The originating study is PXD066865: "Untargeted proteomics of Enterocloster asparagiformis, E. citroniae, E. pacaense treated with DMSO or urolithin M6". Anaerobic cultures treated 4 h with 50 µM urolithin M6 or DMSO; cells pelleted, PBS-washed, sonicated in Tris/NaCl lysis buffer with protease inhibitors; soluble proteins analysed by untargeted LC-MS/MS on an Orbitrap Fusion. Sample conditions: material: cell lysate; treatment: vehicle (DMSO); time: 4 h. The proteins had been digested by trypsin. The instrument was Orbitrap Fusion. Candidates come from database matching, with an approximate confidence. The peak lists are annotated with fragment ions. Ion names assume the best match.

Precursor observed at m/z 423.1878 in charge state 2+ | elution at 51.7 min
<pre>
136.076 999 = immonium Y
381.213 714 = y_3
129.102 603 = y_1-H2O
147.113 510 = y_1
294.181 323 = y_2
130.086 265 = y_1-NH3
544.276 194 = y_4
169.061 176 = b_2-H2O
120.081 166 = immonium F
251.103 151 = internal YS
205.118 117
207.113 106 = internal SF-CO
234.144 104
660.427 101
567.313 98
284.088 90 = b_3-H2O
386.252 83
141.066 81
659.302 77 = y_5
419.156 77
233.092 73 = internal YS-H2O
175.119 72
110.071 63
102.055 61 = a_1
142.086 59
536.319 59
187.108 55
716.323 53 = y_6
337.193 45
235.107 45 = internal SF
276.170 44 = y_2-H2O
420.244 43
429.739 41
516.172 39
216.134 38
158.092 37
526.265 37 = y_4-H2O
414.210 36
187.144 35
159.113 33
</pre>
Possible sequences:
* EGDYSFK (confidence 0.99)
Precursor mass error: +0.9 ppm; Share of listed intensity explained: 78%; Backbone bonds with an ion: 6 of 6; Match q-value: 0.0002; Stretches of unproven order: none